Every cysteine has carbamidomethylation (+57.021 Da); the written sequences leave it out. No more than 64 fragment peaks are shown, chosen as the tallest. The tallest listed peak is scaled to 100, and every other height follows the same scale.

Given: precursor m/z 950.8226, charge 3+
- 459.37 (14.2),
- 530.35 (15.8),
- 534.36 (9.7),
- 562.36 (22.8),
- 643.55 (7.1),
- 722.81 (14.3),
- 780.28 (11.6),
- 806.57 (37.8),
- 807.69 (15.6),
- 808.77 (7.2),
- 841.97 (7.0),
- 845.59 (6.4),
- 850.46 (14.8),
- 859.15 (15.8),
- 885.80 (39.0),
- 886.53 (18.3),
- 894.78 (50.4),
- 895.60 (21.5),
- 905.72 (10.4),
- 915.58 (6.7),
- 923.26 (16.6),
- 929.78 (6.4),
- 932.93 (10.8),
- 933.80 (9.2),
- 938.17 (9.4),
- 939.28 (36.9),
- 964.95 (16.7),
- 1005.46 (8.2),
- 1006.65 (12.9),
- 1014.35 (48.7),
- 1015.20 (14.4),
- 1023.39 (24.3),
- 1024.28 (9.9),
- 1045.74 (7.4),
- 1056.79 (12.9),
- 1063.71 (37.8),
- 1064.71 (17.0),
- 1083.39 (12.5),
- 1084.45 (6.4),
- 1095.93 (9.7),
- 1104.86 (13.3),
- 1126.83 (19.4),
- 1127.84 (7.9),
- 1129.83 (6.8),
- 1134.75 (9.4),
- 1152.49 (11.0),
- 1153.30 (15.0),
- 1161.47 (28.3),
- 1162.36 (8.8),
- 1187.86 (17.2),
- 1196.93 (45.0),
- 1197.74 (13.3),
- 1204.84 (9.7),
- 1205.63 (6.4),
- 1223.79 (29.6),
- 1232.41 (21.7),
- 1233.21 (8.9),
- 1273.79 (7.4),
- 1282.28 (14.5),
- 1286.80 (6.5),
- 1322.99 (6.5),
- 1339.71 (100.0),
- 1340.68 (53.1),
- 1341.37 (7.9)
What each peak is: 459.37 is y4, 530.35 is y5, 643.55 is y6, 806.57 is y7, 905.72 is y8, 1006.65 is y9, 1063.71 is y10, 1134.75 is y11, 1083.39 is y21++, 722.81 is b13++, 780.28 is b14++, 859.15 is b16++, 894.78 is b17++, 923.26 is b18++, 1023.39 is b20++, 1104.86 is b21++, 1161.47 is b22++, 1196.93 is b23++, 1232.41 is b24++, 1045.74 is y10-H2O, 885.80 is b17-H2O++, 1014.35 is b20-H2O++, 1187.86 is b23-H2O++, 807.69 is y7 isotope, 1064.71 is y10 isotope
First choice: RFPSPTPTNNFALDGTAGTVYLAAVNR
Chance of being right: 99%
Other candidates: n/a
PTMs: none
Molecular formula: C127H196N36O39
Calculated mass: 2849.4460 Da
Matched intensity: 48%
Organism: Mus musculus
Stretches of unproven order: R1-T6, P7-L13, G15-T16, V25-R27

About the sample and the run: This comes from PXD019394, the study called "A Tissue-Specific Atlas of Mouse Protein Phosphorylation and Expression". This one is from Mus musculus. Proteins were proteolysed with trypsin. The instrument was LTQ Orbitrap, and the fragmentation method was CID. MS2 resolution: low (0.5 m/z tolerance).